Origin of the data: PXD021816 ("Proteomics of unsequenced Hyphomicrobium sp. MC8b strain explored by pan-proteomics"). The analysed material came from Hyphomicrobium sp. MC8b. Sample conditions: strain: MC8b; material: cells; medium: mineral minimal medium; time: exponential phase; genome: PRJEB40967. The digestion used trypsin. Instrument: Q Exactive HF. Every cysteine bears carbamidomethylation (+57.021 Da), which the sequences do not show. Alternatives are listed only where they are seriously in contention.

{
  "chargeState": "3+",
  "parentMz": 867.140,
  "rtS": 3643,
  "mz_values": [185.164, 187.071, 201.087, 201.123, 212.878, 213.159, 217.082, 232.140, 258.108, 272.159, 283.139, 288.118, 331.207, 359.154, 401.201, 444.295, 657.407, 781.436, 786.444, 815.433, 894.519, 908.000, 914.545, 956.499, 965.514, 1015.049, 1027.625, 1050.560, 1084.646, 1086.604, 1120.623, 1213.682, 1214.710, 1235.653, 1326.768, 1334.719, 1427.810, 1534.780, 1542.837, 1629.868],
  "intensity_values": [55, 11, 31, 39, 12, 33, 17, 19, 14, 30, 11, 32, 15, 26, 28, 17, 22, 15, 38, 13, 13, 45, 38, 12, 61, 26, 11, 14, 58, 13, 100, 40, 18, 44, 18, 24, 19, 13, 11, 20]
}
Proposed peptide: VLTDAAVN[+0.9840]GKSDTLEGLKENVIVGR (0.99)
Intensity explained: 66%
Backbone bonds with an ion: 18 of 24
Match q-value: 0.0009
Protein: DNA-directed RNA polymerase subunit beta' (rpoC, N0BDJ5)
Protein positions: 1325-1349
What each peak is: a(2) = 185.164, DA internal = 187.071, b(2) = 213.159, TD internal = 217.082, y(2) = 232.140, DAA internal = 258.108, TDA internal = 288.118, y(3) = 331.207, TDAA internal = 359.154, LTDA internal = 401.201, y(4) = 444.295, y(6) = 657.407, y(7) = 786.444, y(15)(2+) = 815.433, y(17)(2+) = 908.000, y(8) = 914.545, y(18)-H2O(2+) = 956.499, y(18)(2+) = 965.514, y(19)(2+) = 1015.049, y(9) = 1027.625, y(20)(2+) = 1050.560, y(10) = 1084.646, y(11) = 1213.682, y(12) = 1326.768, y(13) = 1427.810, y(14) = 1542.837, y(15) = 1629.868